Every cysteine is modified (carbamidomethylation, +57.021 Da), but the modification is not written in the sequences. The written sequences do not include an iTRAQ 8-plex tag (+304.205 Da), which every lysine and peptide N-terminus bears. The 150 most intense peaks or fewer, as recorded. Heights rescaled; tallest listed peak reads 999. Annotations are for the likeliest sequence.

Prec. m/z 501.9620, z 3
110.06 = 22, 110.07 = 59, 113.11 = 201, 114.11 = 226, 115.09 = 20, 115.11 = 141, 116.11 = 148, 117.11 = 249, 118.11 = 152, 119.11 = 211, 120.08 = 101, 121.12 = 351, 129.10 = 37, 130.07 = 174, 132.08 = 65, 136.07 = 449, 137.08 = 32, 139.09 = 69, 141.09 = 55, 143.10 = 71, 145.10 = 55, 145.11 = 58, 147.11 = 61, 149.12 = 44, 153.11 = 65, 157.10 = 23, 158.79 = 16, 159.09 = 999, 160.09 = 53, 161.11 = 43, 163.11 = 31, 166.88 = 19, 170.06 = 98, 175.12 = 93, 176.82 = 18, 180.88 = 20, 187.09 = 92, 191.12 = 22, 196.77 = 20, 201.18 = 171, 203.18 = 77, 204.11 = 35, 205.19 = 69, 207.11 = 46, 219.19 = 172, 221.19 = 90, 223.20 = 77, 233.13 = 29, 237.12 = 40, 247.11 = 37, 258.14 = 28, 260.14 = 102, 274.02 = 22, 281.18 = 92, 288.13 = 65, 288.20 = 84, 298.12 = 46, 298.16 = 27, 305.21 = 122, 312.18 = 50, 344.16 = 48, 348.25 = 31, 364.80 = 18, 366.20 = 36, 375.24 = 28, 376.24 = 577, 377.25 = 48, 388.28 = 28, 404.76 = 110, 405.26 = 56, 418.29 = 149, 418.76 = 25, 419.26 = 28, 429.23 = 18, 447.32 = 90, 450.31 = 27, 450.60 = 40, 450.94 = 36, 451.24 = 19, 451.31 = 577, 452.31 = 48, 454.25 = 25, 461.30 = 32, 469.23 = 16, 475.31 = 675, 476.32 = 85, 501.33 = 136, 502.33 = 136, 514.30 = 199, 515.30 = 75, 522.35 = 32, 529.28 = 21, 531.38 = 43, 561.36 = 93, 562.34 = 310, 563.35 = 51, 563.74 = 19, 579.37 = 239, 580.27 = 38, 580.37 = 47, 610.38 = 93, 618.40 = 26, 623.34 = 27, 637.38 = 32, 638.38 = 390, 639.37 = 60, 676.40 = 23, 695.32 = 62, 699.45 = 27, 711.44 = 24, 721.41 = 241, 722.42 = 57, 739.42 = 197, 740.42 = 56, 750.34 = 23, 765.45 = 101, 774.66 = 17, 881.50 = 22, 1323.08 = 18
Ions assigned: 113.11: reporter | 114.11: reporter | 115.11: reporter | 116.11: reporter | 117.11: reporter | 118.11: reporter | 119.11: reporter | 121.12: reporter | 136.07: immonium Y | 137.08: immonium Y 13C | 159.09: immonium W | 160.09: immonium W 13C | 260.14: int TW-CO | 288.13: int TW | 305.21: whole tag | 348.25: a1 | 376.24: b1 | 377.25: b1 13C | 447.32: a2 | 451.31: y1 | 452.31: y1 13C | 475.31: b2 | 476.32: b2 13C | 561.36: y2-H2O | 562.34: y2-NH3 | 563.35: y2-NH3 13C | 579.37: y2 | 580.37: y2 13C | 610.38: a3 | 638.38: b3 | 721.41: b4-H2O | 722.42: b4-H2O 13C | 739.42: b4 | 740.42: b4 13C | 765.45: y3
Assignment: AVYTWQK
Conf.: 98%
Next best: none in contention
Calculated monoisotopic mass: 1502.8707 Da
Bonds covered: 6 of 6
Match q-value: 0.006
Species: Phaeodactylum tricornutum
Residues whose order the peaks leave open: none

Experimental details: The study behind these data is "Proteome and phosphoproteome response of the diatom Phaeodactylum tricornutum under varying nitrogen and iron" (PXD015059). organism=Phaeodactylum tricornutum. The sample: material: cells. Proteolytic enzyme: trypsin. Note that the instrument was LTQ Orbitrap Velos.